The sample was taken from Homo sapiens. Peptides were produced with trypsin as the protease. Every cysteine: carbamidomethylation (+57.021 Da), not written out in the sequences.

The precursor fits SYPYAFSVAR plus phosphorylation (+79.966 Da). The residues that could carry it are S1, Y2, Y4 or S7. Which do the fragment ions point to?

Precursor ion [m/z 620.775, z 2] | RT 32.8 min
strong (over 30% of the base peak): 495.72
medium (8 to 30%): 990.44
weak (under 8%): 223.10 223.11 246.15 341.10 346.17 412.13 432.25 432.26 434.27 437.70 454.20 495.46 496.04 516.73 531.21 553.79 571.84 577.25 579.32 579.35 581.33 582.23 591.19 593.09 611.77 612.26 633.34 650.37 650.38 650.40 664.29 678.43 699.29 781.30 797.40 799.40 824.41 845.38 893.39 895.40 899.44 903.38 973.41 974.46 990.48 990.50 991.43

Answer: Y4 (SYPY(+79.97)AFSVAR). Y4 accounts for y8++ at 495.72, y7+ at 893.39 and y8+ at 990.44, which Y2 cannot do. The evidence from y8++ at 495.72, y7+ at 893.39 and y8+ at 990.44 fits Y4 and not S1. Compatible with y4+ at 432.26, y5+ at 579.32 and y6+ at 650.37: Y4. Not compatible: S7.

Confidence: 99%
Peaks accounted for:
| m/z | ion |
|---|---|
| 246.15 | y2+ |
| 432.26 | y4+ |
| 579.32 | y5+ |
| 650.37 | y6+ |
| 893.39 | y7+ |
| 990.44 | y8+ |
| 495.72 | y8++ |
| 577.25 | y9++ |
| 591.19 | b4+ |
| 633.34 | y6-NH3+ |
| 973.41 | y8-NH3+ |
| 223.11 | a2+ |
| 611.77 | parent-H2O++ |
| 612.26 | parent-NH3++ |
| 412.13 | internal-PY(+79.97)A |